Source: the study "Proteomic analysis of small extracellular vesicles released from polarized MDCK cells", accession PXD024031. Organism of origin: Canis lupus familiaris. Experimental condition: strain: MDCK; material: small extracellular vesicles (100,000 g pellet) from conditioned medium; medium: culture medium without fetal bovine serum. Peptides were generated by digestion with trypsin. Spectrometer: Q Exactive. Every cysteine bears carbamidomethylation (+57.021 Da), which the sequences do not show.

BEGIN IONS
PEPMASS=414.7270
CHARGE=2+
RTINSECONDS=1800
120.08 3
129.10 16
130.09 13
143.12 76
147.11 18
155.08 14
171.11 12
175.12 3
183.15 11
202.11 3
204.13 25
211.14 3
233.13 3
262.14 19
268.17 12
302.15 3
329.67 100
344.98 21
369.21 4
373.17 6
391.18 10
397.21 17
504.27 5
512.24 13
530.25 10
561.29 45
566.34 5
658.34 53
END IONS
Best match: GIPGIEDK
Conf.: secure
Close rivals: -
Elemental formula: C36H61N9O13
Share of listed intensity explained: 85%
Backbone bonds with an ion: 6 of 7
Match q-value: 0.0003
Source protein: transketolase (TKT, A0A8P0P403)
Precursor neutral mass: 827.439 Da
Peak labels: 147.11 (y(1)), 262.14 (y(2)), 391.18 (y(3)), 504.27 (y(4)), 561.29 (y(5)), 658.34 (y(6)), 329.67 (y(6) 2+), 171.11 (b(2)), 268.17 (b(3)), 129.10 (y(1)-H2O), 130.09 (y(1)-NH3), 373.17 (y(3)-H2O), 143.12 (a(2)), 155.08 (int. PG), 183.15 (int. IP-CO), 211.14 (int. IP), 397.21 (int. PGIE), 512.24 (int. PGIED)